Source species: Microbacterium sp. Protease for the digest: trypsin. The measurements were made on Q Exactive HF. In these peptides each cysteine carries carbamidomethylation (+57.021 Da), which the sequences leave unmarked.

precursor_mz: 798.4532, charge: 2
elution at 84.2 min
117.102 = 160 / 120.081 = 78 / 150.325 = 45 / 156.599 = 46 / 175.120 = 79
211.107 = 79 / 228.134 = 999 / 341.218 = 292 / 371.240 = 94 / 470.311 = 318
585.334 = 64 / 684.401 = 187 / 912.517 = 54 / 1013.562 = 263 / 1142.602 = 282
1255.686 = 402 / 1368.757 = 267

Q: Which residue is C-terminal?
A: Arginine, R.

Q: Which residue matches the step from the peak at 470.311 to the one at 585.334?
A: The separation is 115.023, consistent with aspartate (D) at residue mass 115.027.

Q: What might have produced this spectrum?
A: VQIIETIDVDVPVR (prob. 99%)

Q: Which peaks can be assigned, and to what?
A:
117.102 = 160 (none) / 120.081 = 78 (none) / 150.325 = 45 (none) / 156.599 = 46 (none) / 175.120 = 79 (y1)
211.107 = 79 (b2-NH3) / 228.134 = 999 (b2) / 341.218 = 292 (b3) / 371.240 = 94 (y3) / 470.311 = 318 (y4)
585.334 = 64 (y5) / 684.401 = 187 (b6) / 912.517 = 54 (b8) / 1013.562 = 263 (y9) / 1142.602 = 282 (y10)
1255.686 = 402 (y11) / 1368.757 = 267 (y12)

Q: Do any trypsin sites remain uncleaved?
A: None were missed.

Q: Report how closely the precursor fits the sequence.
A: We calculate m/z 798.4538, so the error is -0.7 ppm.

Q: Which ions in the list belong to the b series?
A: b2, b3, b6 and b8.